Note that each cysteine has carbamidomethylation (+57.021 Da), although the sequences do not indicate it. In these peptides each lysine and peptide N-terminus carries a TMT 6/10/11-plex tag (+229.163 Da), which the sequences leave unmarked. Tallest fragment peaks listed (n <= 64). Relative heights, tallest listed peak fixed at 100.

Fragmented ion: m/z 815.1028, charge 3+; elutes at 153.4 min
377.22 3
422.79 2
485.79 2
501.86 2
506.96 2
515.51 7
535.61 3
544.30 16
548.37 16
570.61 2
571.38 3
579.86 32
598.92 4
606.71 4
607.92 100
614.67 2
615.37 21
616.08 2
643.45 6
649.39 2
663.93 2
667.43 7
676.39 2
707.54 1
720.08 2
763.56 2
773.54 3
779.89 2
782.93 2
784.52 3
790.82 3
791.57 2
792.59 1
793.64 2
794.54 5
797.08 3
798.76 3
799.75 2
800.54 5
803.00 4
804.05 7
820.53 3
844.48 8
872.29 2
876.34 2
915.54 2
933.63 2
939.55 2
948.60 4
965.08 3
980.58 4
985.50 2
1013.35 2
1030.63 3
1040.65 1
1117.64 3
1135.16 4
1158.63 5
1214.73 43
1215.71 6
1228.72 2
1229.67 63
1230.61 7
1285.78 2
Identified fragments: y4 (548.37); y7 (820.53); y10 (1117.64); y11 (1214.73); y11^2 (607.92); y12^2 (643.45); y15^2 (800.54); b5 (773.54); b6 (844.48); b7 (1030.63); b8^2 (544.30); b9 (1158.63); b9^2 (579.86); b10 (1229.67); b10^2 (615.37); b17^2 (948.60); b20^2 (1135.16); y11-18^2 (598.92); y11 M+1 (1215.71); b10 M+1 (1230.61)
Best match: LNTTNAWGAAPPSLGSQPLYR
Estimated confidence: 0.99
Other possibilities: -
Calculated mass: 2442.2858 Da | Mass error: +0.3 ppm | Share of listed intensity explained: 76% | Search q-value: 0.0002 | Species: Homo sapiens | Residues whose order the peaks leave open: L1-N5, P12-L14, G15-Q17, P18-Y20

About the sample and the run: Species: Homo sapiens. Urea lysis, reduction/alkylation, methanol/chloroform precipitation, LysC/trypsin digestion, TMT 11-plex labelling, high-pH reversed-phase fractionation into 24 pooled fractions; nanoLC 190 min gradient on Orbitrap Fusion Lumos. The sample: run type: fraction series; strain: Jurkat; material: cells; health: T-cell acute lymphoblastic leukemia cell line; time: 4 hours; tmt channels: vehicle (DMSO) x3, ALV1 1 µM, ALV2 1 µM; fraction: 15. The protease here was trypsin. The fragmentation method was CID, and the measurements were made on Orbitrap Fusion Lumos. The fragment scans are low resolution (about ±0.5 m/z).